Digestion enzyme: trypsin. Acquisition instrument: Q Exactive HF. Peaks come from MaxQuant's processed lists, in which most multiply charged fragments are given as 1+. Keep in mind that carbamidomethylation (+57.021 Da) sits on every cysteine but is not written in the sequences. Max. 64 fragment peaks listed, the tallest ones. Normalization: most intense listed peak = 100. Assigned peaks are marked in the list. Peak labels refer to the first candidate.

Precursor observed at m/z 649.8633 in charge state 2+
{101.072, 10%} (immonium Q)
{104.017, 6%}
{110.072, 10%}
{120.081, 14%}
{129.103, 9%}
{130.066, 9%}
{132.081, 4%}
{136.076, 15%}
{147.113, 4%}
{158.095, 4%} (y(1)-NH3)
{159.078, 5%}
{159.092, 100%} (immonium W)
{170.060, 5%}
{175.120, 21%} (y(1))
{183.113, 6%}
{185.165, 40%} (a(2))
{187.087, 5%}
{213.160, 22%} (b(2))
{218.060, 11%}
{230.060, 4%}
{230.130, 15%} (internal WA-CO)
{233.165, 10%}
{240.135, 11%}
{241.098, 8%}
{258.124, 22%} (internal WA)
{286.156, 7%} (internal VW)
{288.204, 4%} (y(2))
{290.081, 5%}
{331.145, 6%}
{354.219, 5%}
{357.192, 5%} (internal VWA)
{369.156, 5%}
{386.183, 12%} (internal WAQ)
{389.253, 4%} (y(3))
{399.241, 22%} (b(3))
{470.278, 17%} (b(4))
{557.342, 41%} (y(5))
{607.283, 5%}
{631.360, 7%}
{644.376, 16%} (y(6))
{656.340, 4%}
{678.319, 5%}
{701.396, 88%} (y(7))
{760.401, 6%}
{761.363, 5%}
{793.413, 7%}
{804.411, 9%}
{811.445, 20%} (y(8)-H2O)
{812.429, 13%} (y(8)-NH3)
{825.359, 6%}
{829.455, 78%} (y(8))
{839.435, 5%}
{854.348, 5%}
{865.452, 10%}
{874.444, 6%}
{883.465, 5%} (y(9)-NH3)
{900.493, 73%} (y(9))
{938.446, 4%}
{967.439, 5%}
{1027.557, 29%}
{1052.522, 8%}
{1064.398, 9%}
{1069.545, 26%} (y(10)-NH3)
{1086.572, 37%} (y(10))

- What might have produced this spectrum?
  LVWAQGSPATLR
Match probability: 0.99

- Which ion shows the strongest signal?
  m/z 159.092 is labelled immonium W, which refers to the immonium ion of tryptophan.

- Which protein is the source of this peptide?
  CN hydrolase domain-containing protein (SMACR_04139, A0A8S8ZP07), residues 184 to 195.

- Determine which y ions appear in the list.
  y1, y2, y3, y5, y6, y7, y8, y9 and y10.